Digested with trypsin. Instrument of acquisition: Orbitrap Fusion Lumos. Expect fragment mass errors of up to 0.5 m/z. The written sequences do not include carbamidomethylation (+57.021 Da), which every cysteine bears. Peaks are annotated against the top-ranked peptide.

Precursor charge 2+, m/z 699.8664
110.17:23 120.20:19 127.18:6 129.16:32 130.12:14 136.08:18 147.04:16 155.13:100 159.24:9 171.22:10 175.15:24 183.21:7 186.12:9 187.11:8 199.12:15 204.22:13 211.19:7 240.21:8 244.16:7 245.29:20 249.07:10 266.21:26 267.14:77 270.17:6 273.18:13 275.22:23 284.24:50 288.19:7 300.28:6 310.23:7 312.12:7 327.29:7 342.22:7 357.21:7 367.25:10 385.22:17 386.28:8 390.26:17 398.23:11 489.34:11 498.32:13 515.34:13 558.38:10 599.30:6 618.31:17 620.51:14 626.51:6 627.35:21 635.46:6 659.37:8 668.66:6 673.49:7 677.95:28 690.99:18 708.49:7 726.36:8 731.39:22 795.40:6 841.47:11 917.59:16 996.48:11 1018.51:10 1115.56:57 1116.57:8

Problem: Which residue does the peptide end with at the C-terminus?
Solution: Lysine, i.e. K.

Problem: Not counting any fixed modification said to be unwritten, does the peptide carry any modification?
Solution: Nope.

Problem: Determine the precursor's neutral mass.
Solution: 1397.718 Da, the result of (m/z minus 1.00728) times 2.

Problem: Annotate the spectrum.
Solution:
- imm(F), 120.20
- y1-H2O, 129.16
- imm(Y), 136.08
- y1, 147.04
- y2-H2O, 186.12
- y2, 204.22
- y3, 275.22
- y4-H2O, 385.22
- b3, 390.26
- b5 or y6, 618.31
- y11-H2O 2+, 626.51
- y11 2+, 635.46
- p-H2O 2+, 690.99
- b8, 996.48

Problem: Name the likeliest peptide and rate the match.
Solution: ELFDLYSKQAGK, probability 0.99

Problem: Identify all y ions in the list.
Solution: y1, y2, y3 and y11.

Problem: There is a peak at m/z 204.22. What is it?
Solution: The ion at m/z 204.22 is y2, corresponding to the last 2 residues (GK), charge 1+.

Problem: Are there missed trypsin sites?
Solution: The enzyme failed to cut after K8, giving a count of 1.

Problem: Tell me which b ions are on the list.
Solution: b3 and b8.